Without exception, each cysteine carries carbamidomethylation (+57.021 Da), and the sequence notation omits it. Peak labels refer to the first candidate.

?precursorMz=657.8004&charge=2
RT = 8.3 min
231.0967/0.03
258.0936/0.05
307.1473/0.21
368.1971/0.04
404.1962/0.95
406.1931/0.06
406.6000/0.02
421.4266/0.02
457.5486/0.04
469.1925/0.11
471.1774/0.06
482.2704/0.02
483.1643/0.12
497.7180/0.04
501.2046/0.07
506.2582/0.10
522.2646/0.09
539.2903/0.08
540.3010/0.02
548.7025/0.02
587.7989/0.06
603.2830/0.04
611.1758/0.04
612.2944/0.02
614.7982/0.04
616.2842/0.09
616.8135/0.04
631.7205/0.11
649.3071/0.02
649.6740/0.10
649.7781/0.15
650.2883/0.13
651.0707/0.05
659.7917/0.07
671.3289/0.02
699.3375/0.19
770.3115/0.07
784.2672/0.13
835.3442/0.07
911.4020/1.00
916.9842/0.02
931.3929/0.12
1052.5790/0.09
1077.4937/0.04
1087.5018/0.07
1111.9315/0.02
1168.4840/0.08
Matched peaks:
307.1473  y2
404.1962  y3
616.2842  y5
482.2704  b4
539.2903  b5
699.3375  b6
911.4020  b8
1168.4840  b10
501.2046  y4-H2O
368.1971  b3-NH3
522.2646  b5-NH3
671.3289  a6
Ranking:
- RVEPGCPDPCK | 0.99
Modifications: only the fixed ones | Molecular formula: C53H87N17O18S2 | Calculated mass: 1313.5856 Da | Precursor mass error: +0.5 ppm | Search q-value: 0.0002 | Order not fixed by the main ion series: R1-P4, P7-D8

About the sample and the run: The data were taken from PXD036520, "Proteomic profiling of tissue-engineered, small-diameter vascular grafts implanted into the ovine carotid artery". The sample is from Ovis aries. Proteins were digested with trypsin. Instrument for these spectra: timsTOF Pro.